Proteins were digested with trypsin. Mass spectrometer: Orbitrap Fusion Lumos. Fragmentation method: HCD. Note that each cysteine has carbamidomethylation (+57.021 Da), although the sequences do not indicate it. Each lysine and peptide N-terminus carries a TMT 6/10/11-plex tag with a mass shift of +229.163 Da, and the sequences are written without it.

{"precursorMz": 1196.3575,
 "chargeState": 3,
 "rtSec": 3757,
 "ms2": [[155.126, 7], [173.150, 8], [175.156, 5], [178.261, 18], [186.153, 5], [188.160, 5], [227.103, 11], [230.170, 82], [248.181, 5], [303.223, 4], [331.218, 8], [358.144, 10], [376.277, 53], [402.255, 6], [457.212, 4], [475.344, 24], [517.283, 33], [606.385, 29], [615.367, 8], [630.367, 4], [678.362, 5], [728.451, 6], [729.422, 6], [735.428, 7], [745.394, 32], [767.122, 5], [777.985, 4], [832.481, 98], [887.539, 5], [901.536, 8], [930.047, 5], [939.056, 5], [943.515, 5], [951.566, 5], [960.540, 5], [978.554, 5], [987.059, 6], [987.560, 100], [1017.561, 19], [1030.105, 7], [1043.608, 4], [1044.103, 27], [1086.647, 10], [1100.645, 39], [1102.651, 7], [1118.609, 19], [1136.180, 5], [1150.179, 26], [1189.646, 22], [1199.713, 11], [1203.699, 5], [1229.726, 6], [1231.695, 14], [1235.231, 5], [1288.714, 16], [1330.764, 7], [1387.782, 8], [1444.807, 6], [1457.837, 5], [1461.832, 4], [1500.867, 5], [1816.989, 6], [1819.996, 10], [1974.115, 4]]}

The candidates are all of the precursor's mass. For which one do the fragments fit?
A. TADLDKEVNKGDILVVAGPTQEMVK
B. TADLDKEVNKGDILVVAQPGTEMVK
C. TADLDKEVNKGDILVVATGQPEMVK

C

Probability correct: 0.99
Ions assigned: 227.103 = int(PE), 230.170 = cleaved tag, 303.223 = a1, 331.218 = b1, 358.144 = int(PEM), 376.277 = y1, 402.255 = b2, 457.212 = int(PEMV), 475.344 = y2, 517.283 = b3, 606.385 = y3, 630.367 = b4, 735.428 = y4, 745.394 = b5, 832.481 = y5, 901.536 = b10 2+, 930.047 = b11 2+, 943.515 = y6-NH3, 960.540 = y6, 978.554 = b12-H2O 2+, 987.560 = b12 2+, 1017.561 = y7, 1044.103 = b13 2+, 1100.645 = b14 2+, 1102.651 = b6, 1118.609 = y8, 1150.179 = b15 2+, 1189.646 = y9, 1199.713 = b16 2+, 1203.699 = a7, 1231.695 = b7, 1235.231 = b17 2+, 1288.714 = y10, 1330.764 = b8, 1387.782 = y11, 1444.807 = b9, 1500.867 = y12, 1974.115 = b12